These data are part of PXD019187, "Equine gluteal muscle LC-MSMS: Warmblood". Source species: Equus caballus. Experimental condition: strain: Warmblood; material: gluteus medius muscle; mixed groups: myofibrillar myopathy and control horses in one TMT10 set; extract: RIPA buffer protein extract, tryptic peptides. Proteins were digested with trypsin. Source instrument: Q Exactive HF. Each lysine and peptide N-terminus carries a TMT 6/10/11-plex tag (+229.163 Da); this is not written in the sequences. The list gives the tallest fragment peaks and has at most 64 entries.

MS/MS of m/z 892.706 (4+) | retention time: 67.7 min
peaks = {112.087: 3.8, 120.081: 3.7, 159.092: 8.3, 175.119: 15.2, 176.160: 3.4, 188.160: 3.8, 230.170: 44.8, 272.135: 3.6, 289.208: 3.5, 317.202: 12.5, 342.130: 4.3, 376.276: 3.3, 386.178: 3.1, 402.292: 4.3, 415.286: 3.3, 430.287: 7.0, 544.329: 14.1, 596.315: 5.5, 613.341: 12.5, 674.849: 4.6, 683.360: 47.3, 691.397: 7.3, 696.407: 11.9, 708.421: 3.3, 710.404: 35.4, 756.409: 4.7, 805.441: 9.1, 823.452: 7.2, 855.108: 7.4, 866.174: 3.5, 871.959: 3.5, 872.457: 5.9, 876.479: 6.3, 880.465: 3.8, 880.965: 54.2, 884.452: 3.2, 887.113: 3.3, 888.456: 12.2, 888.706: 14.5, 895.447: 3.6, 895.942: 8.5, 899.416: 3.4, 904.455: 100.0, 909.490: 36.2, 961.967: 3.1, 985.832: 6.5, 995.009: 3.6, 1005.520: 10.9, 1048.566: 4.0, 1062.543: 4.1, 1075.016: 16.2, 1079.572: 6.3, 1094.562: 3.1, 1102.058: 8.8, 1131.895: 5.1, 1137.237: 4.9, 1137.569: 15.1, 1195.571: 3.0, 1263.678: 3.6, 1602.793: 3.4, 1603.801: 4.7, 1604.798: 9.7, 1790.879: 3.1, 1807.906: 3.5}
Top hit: SLNFNAEGKPEDPMVDNWRPAQPLNNR
ID confidence: confident
Could also be: none found
PTMs: only the fixed ones | Explained intensity: 85% | Bond coverage: 16 of 26 | Protein's organism: Equus caballus
Peak labels: R-NH3 immonium 112.087, F immonium 120.081, W immonium 159.092, y1 175.119, tag ion 230.170, y2-NH3 272.135, a1 289.208, b1 317.202, int. PED 342.130, y3-NH3 386.178, a2 402.292, int. GK 415.286, b2 430.287, b3 544.329, y5-NH3 596.315, y5 613.341, y11-NH3++ 674.849, y11++ 683.360, b4 691.397, b9++ 710.404, b5 805.441, b11++ 823.452, y20+++ 855.108, b12-H2O++ 871.959, b12-NH3++ 872.457, b6 876.479, b12++ 880.965, b19+++ 887.113, precursor-NH3++++ 888.456, precursor-NH3++++ isotope 888.706, y15-H2O++ 895.447, y15-NH3++ 895.942, y15++ 904.455, y8 909.490, y16++ 961.967, b22+++ 985.832, b14++ 995.009, b7 1005.520, y9-NH3 1048.566, b8 1062.543, y18++ 1075.016, b16++ 1102.058, y15-NH3 1790.879, y15 1807.906